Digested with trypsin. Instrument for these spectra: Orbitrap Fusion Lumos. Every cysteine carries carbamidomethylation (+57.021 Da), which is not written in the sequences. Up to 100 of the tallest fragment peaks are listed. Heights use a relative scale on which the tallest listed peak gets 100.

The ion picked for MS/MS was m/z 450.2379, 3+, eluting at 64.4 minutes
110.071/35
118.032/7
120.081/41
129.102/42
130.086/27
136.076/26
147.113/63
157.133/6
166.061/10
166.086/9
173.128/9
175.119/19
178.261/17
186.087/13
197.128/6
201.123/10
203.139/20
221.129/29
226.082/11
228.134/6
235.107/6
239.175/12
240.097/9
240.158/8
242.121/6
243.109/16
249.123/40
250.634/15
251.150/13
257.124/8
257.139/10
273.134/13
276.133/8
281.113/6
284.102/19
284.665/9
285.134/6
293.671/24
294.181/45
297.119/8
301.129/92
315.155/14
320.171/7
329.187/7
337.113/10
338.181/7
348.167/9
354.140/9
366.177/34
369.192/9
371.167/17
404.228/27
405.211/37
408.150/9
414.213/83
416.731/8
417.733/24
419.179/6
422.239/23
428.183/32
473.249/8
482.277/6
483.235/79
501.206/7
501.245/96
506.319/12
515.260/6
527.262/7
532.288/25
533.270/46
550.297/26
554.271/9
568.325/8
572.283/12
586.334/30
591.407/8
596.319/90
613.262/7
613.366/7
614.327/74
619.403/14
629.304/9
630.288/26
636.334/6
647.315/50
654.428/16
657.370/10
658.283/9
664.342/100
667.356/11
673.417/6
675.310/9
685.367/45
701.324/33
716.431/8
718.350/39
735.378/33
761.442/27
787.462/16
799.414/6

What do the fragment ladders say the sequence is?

A precursor at m/z 450.2379 with charge 3+ means a neutral mass of 1347.692 Da.

y series read C-terminus first; origin at water plus a proton (19.018):
y1 147.113: +128.095 = K
y2 294.181: +147.068 = F
y3 422.239: +128.058 = Q
y4 550.297: +128.058 = Q
y5 664.342: +114.045 = N
y6 735.378: +71.036 = A
Interval from the last y ion to the full peptide (MH+): 613.32 = unidentified residues

b ions: N-terminus first, starting mass one proton (1.007):
b2 301.129: +300.122 = a gap consistent with H + Y, or N + W
b3 414.213: +113.084 = L/I
b4 501.245: +87.032 = S
b5 614.327: +113.082 = L/I
b6 685.367: +71.040 = A
b7 799.414: +114.047 = N

These singly charged ions give only part of the sequence: <gap 300.122>LSLANQQFK. I and L are not distinguished.

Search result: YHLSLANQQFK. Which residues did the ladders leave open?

- YH: calculated 300.122, observed 300.122
Peptide mass: 1347.694 Da (calculated).

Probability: 0.99
Peaks accounted for:
y1: 147.11
y2: 294.18
y3: 422.24
y4: 550.30
y5: 664.34
y6: 735.38
b2: 301.13
b3: 414.21
b4: 501.25
b5: 614.33
b6: 685.37
b7: 799.41
y1-H2O: 129.10
y1-NH3: 130.09
y3-H2O: 404.23
y3-NH3: 405.21
y4-H2O: 532.29
y4-NH3: 533.27
y5-NH3: 647.32
y6-NH3: 718.35
b4-H2O: 483.24
b4-H2O 2+: 242.12
b5-H2O: 596.32
b6-H2O: 667.36
a2: 273.13
a4: 473.25
a5: 586.33
a6: 657.37
internal LS-CO: 173.13
internal AN: 186.09
internal LS: 201.12
internal NQ: 243.11
internal HL: 251.15
internal QQ: 257.12
internal QF: 276.13
internal HLS-H2O: 320.17
internal HLS: 338.18
internal NQQ: 371.17
H immonium: 110.07
F immonium: 120.08
Y immonium: 136.08